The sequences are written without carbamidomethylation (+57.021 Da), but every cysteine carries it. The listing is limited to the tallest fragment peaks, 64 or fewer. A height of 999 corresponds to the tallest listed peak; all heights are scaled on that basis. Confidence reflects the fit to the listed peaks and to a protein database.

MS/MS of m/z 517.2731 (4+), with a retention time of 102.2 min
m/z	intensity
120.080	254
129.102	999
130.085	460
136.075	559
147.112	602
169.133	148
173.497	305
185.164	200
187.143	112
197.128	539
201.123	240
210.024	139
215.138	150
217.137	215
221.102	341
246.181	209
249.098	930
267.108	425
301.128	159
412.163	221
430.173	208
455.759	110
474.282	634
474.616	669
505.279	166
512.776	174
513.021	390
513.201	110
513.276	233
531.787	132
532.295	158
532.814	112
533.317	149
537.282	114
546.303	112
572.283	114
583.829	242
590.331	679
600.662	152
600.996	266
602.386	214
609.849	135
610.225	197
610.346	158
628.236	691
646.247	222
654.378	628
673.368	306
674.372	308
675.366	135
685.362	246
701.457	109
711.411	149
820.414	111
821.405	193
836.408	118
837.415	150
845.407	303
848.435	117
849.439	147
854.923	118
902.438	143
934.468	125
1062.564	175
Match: EHYTDLKDRPFFTGLVK (99%)
Elemental formula: C96H144N24O27 | Mass error: +0.0 ppm | Backbone bonds with an ion: 8 of 16 | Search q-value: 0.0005 | Observed mass: 2065.063 Da | Order taken from the database: E1-H2, T4-D5, R9-L15
Marked peaks: 120.080 is imm(F), 129.102 is y1-18, 130.085 is y1-17, 136.075 is imm(Y), 147.112 is y1, 246.181 is y2, 249.098 is b2-18, 267.108 is b2, 301.128 is int HY, 412.163 is b3-18, 430.173 is b3, 474.282 is y12^3+, 474.616 is y12^3+ isotope, 512.776 is p-18^4+, 513.021 is p-17^4+, 513.276 is p-17^4+ isotope, 532.814 is y9^2+, 533.317 is y9^2+ isotope, 546.303 is y14^3+, 590.331 is y10^2+, 600.662 is y15^3+, 600.996 is y15^3+ isotope, 628.236 is b5-18, 646.247 is b5, 654.378 is y11^2+, 845.407 is b14-18^2+, 902.438 is b15-17^2+

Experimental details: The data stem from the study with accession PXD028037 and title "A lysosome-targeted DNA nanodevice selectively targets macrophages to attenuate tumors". Origin (species): Mus musculus. enzyme=trypsin. Instrument = Orbitrap Fusion Lumos; fragmentation = HCD.